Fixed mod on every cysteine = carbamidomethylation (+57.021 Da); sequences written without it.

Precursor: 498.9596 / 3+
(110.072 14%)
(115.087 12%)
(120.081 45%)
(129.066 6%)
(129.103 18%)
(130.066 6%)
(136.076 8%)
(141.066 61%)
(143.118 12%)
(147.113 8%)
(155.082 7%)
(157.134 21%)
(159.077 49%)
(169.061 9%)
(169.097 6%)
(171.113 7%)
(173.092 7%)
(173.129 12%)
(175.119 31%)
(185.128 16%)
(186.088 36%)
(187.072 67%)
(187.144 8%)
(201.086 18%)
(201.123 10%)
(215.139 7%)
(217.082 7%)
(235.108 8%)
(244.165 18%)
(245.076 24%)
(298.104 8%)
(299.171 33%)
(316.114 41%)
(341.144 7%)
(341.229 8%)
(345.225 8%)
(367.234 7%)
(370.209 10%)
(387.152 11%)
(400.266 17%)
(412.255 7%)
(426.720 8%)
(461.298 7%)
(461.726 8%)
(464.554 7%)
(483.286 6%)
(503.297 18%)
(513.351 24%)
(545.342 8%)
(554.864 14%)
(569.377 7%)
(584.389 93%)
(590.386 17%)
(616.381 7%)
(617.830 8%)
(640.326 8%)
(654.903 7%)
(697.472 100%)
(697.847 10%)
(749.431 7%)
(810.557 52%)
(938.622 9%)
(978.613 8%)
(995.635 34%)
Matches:
1. ADEALGQIIALRPK (0.99)
Modifications: none; Chemical formula: C66H115N19O20; Calculated mass: 1493.8566 Da; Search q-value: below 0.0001; Protein match: Two-component system response regulator (FRAAL2290, Q0RNE9); Position in protein: 8-21
Interpreted peaks: 129.103 y1-H2O+ | 143.118 int(LG-CO) | 147.113 y1+ | 157.134 int(AL-CO) | 159.077 a2+ | 169.061 b2-H2O+ | 171.113 int(LG) | 173.092 int(EA-CO) | 185.128 int(AL) | 186.088 int(GQ) | 187.072 b2+ | 201.086 int(EA) | 217.082 int(DE-CO) | 244.165 y2+ | 245.076 int(DE) | 298.104 b3-H2O+ | 299.171 int(LGQ) | 316.114 b3+ | 341.229 int(ALR) | 370.209 int(ALGQ) | 387.152 b4+ | 400.266 y3+ | 412.255 int(LGQI) | 461.298 y8-NH3++ | 513.351 y4+ | 554.864 y10++ | 584.389 y5+ | 590.386 y11++ | 654.903 y12++ | 697.472 y6+ | 810.557 y7+ | 938.622 y8+ | 978.613 y9-NH3+ | 995.635 y9+

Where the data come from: Organism(s): Frankia alni ACN14a. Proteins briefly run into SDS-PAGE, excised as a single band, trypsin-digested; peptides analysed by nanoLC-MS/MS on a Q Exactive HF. Sample conditions: strain: ACN14a. The protease used was trypsin.